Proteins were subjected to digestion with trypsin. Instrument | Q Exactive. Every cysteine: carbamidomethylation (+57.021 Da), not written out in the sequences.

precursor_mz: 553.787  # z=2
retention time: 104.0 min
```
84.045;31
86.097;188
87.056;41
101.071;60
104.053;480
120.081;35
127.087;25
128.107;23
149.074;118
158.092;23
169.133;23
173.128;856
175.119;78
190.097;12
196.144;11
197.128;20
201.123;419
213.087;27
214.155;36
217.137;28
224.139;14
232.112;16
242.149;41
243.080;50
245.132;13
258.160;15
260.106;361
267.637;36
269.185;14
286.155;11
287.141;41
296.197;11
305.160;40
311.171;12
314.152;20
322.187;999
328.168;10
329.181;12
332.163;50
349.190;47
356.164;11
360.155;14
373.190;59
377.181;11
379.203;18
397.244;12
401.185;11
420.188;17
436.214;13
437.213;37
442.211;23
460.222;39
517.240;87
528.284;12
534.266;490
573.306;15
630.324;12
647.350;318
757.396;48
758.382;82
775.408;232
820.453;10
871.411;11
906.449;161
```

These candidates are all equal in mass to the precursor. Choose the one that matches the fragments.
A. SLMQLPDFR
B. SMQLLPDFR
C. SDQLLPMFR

It's A: SLMQLPDFR. In terms of matched b and y ions, the counts are 12 for A, 8 for B and 2 for C.

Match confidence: 99%
Explained peaks: y1 175.119; y2 322.187; y3 437.213; y4 534.266; y4++ 267.637; y5 647.350; y6 775.408; y7 906.449; b2 201.123; b3 332.163; b4 460.222; b5 573.306; y1-NH3 158.092; y2-NH3 305.160; y3-NH3 420.188; y4-NH3 517.240; y5-NH3 630.324; y6-H2O 757.396; y6-NH3 758.382; y6-H2O++ 379.203; b3-H2O 314.152; b4-H2O 442.211; a2 173.128; internal-PD 213.087; internal-QL-CO 214.155; internal-LM-CO 217.137; internal-MQ-CO 232.112; internal-QL 242.149; internal-LM 245.132; internal-MQ 260.106; internal-PDF 360.155; internal-LMQ 373.190; immonium Q-NH3 84.045; immonium L/I 86.097; immonium Q 101.071; immonium M 104.053; immonium F 120.081